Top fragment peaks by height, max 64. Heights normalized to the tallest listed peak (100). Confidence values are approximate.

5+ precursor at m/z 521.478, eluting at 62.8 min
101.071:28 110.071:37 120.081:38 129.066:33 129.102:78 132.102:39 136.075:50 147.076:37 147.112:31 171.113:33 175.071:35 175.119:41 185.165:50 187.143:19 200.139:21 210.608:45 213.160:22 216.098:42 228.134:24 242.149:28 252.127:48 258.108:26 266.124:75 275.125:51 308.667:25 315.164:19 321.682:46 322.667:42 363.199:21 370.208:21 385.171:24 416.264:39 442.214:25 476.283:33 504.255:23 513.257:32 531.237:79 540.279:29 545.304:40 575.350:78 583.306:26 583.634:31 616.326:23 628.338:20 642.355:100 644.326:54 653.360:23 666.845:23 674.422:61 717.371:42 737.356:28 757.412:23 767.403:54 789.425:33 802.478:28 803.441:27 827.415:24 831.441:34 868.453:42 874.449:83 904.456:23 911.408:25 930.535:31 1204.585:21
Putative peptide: HHQQLLVSGAVTKGDKDFPEAAVR
How sure: almost certain
Modifications: none
Formula: C114H183N35O35
Monoisotopic mass: 2602.3616 Da
Backbone bonds with an ion: 14 of 23
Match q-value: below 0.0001
Residues the ladder does not order: S8-V11, G14-K16, A21-V23
Ions assigned:
101.07 → imm Q
110.07 → imm H
120.08 → imm F
129.07 → int GA
175.12 → y1
185.17 → int LV-CO
213.16 → int LV
216.10 → int SGA
228.13 → int GAV
266.12 → b4++
275.13 → b2
315.16 → int VSGA
321.68 → y6++
322.67 → b5++
370.21 → b6-H2O++
385.17 → b3-H2O
416.26 → y4
531.24 → b4
545.30 → y5
583.31 → y17+++
616.33 → y18+++
642.36 → y6
644.33 → b5
666.85 → y12++
717.37 → y13++
757.41 → b6
789.43 → y7
874.45 → y17++
904.46 → y8
1204.59 → y11
Likely co-fragmented peptide: LGAQVVITSR, 2+, precursor 522.31. Ions: b2 171.11, b3 242.15, y3 363.20, y4 476.28, y5 575.35, y6 674.42, y7 802.48, y9 930.54

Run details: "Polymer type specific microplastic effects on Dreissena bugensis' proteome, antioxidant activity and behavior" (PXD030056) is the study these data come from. Species: Dreissena rostriformis bugensis. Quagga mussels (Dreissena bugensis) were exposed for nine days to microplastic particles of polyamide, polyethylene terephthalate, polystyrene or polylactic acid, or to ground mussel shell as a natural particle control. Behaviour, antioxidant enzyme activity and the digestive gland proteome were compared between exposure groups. Sample details: material: digestive gland. Digestion enzyme: trypsin. MS/MS acquired on Q Exactive HF-X.